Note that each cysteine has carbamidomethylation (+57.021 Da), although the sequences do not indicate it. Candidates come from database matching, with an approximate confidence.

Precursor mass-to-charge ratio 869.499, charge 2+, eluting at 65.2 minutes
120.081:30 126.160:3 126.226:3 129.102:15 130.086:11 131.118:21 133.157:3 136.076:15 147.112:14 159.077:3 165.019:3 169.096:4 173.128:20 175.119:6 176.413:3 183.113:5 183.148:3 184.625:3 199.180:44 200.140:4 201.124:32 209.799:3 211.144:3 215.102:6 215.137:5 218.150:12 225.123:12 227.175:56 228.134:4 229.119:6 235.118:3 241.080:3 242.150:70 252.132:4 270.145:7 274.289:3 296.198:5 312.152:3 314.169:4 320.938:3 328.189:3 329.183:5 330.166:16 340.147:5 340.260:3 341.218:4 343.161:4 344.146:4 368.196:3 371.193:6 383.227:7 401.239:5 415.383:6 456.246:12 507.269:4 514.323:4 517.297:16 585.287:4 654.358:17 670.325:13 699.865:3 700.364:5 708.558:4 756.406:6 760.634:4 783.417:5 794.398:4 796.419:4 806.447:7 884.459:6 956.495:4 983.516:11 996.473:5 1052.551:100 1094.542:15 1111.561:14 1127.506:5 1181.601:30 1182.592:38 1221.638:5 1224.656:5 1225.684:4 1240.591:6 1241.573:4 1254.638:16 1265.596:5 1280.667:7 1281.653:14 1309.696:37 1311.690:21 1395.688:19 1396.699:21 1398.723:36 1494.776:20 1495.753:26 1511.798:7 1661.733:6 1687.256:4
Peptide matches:
1. ILISSLQDTLHGIEAK (confidence 0.90)
Modified residues: none
Intensity explained: 35%
Bond coverage: 9 of 15
Protein match: Cleavage and polyadenylation specificity factor subunit 6 (Cpsf6, Q9VSH4)
Protein positions: 502-517
Neutral mass: 1736.983 Da
Ion assignments:
| m/z | ion |
|---|---|
| 129.102 | y1-H2O |
| 130.086 | y1-NH3 |
| 147.112 | y1 |
| 199.180 | a2 |
| 200.140 | y2-H2O |
| 201.124 | y2-NH3 |
| 218.150 | y2 |
| 227.175 | b2 |
| 314.169 | internal IEA |
| 329.183 | y3-H2O |
| 330.166 | y3-NH3 |
| 340.260 | b3 |
| 371.193 | internal GIEA |
| 401.239 | internal LISS |
| 514.323 | b5 |
| 517.297 | y5 |
| 654.358 | y6 |
| 699.865 | y13(2+) |
| 700.364 | y13(2+) M+1 |
| 756.406 | y14(2+) |
| 983.516 | y9 |
| 1094.542 | y10-NH3 |
| 1224.656 | y11 |
| 1311.690 | y12 |
| 1398.723 | y13 |
| 1494.776 | y14-NH3 |
| 1511.798 | y14 |

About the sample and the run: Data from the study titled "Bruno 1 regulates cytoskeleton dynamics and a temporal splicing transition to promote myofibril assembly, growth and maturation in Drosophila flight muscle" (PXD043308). Organism: Drosophila melanogaster. Sample conditions: material: flight muscle. Protease: trypsin. The fragmentation method was HCD, and the measurements were made on Q Exactive HF.